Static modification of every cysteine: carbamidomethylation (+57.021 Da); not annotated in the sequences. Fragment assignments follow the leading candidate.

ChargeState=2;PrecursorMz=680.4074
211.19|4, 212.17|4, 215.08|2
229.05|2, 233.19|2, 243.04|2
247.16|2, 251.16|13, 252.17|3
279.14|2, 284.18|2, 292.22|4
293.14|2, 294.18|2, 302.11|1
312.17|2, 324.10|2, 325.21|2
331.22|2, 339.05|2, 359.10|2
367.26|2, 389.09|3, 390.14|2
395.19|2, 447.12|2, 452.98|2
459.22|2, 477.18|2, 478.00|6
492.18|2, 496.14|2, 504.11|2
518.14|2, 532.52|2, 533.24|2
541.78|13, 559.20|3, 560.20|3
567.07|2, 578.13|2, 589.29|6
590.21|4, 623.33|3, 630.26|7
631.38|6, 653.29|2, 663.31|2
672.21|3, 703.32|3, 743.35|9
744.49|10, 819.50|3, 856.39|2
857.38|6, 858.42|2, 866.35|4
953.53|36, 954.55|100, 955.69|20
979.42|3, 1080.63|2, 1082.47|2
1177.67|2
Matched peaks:
953.53 y9
541.78 y10^2+
251.16 a2
743.35 y7
630.26 y6
589.29 a5
559.20 y5
389.09 b3-18
856.39 y8
359.10 y3
Call: DYKPILATVIAR (0.99)
Monoisotopic mass: 1358.7922 Da; Matched intensity: 27%; Cleavages seen: 7 of 11; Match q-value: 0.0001; Measured neutral mass: 1358.800 Da; Order not shown by the fragments: D1-Y2, T8-V9, I10-R12

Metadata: Organism(s): Bacillus subtilis subsp. subtilis NCIB 3610 = ATCC 6051 = DSM 10. Sample conditions: strain: NCIB 3610; material: pellicle biofilm cells; time: 32 h. Protein digestion was performed with trypsin. The peptide ions were fragmented by HCD. Expect fragment mass errors of up to 0.5 m/z.